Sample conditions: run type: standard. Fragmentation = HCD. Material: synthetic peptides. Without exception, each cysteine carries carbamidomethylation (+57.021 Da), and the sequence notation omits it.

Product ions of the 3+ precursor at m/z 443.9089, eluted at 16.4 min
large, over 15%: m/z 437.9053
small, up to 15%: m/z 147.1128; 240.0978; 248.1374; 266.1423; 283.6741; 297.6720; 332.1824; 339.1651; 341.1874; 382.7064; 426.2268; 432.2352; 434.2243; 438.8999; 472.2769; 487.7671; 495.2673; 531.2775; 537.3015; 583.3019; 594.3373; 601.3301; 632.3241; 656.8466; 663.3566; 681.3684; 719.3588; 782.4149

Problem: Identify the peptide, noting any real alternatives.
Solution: QQVRVSTPSAEK
Match confidence: 99%

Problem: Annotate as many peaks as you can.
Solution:
| m/z | ion |
|---|---|
| 147.11 | y1 |
| 240.10 | b2-NH3 |
| 248.14 | b4-NH3 2+ |
| 266.14 | y5 2+ |
| 297.67 | b5-NH3 2+ |
| 339.17 | b3-NH3 |
| 341.19 | b6-NH3 2+ |
| 434.22 | y4 |
| 437.91 | p-H2O 3+ |
| 487.77 | y9 2+ |
| 495.27 | b4-NH3 |
| 531.28 | y5 |
| 537.30 | y10 2+ |
| 583.30 | b11-H2O 2+ |
| 594.34 | b5-NH3 |
| 601.33 | y11 2+ |
| 632.32 | y6 |
| 681.37 | b6-NH3 |
| 719.36 | y7 |
| 782.41 | b7-NH3 |

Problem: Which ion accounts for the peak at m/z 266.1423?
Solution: m/z 266.1423 corresponds to y5 2+, i.e. the last 5 residues (PSAEK), charge 2+.

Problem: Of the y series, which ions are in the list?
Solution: y1, y4, y5, y6, y7, y9, y10 and y11.

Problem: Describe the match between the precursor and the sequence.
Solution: The m/z calculates to 443.9089, so the error is 0.0 ppm.